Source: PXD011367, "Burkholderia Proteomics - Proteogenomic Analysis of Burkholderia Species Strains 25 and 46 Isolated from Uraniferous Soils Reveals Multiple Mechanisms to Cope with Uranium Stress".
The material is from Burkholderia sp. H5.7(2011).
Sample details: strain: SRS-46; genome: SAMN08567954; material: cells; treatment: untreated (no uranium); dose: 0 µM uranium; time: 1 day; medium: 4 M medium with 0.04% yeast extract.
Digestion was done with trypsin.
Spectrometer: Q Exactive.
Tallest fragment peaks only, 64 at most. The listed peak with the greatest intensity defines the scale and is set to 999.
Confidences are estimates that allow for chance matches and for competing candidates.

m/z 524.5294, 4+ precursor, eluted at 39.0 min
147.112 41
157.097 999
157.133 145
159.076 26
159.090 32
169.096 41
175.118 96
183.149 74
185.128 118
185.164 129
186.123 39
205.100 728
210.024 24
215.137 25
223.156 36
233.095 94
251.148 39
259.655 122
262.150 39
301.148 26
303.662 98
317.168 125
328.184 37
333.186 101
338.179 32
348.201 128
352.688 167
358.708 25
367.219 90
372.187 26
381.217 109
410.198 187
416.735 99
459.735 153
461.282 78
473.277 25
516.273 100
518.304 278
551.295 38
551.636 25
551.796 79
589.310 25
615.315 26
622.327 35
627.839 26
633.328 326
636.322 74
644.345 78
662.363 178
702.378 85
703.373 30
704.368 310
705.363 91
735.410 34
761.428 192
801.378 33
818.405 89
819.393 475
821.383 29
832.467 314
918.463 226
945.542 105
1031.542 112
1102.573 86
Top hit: TMPLHISNVALVDAN[Deamidated]GKASR
Confidence: very high, 99%
Not ruled out: n/a
Formula: C89H151N27O29S
Error: -0.3 ppm
Observed mass: 2094.088 Da
Order taken from the database: T1-M2, P3-V9
Explained peaks:
157.133 → int AL-CO
159.076 → int AS
175.118 → y1
185.128 → int AL
186.123 → int GK
205.100 → a2
223.156 → int LH-CO
233.095 → b2
251.148 → int LH
259.655 → y5^2
262.150 → y2
301.148 → int SNV
317.168 → y6^2
328.184 → int LVD
333.186 → y3
338.179 → b6-H2O^2
348.201 → int PLH
352.688 → y7^2
372.187 → int SNVA
410.198 → y8^2
459.735 → y9^2
461.282 → y4
516.273 → y10^2
518.304 → y5
551.796 → y11^2
615.315 → y6-H2O
633.328 → y6
662.363 → int PLHISN
704.368 → y7
801.378 → y8-H2O
819.393 → y8
918.463 → y9
1031.542 → y10
1102.573 → y11